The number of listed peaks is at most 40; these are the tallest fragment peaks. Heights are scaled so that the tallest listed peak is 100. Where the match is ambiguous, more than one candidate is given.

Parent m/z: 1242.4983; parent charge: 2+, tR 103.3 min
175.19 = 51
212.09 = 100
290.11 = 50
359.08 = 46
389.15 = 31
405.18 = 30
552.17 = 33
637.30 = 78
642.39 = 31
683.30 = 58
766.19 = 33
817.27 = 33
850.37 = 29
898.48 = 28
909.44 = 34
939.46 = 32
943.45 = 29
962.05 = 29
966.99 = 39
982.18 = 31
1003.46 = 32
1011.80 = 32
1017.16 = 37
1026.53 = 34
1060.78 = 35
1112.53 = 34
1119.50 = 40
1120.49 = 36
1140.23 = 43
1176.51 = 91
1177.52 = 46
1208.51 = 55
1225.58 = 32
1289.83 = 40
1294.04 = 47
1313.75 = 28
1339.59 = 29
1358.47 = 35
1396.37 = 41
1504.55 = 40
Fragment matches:
| m/z | ion |
|---|---|
| 175.19 | y1 +R |
| 290.11 | y2 +D |
| 405.18 | y3 +D |
| 552.17 | y4 +F |
| 683.30 | y5 +M |
| 1119.50 | y9 |
| 1176.51 | y10 +G |
| 1339.59 | y11 +Y |
| 982.18 | y16++ |
| 212.09 | b2 +PN |
| 359.08 | b3 +F |
| 637.30 | b5 +YD |
| 766.19 | b6 +E |
| 898.48 | y7-NH3 |
| 850.37 | b7-NH3 |
| 1177.52 | y10 isotope |
Leading candidate: PNFYDETYDYGGFTMMFDDR
Certainty: very high
Mods: none
Error: +4.0 ppm
Bond coverage: 13 of 19
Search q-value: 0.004
Protein: Heterogeneous nuclear ribonucleoprotein K (Hnrnpk, P61979)
Species: Mus musculus
Neutral mass: 2482.982 Da
Cleavage: one end was not made by the enzyme

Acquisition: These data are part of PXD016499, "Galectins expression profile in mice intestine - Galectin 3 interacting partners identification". The sample originates from Mus musculus. Enzyme: trypsin. Spectra were acquired by HCD fragmentation. MS2 resolution: low (0.5 m/z tolerance).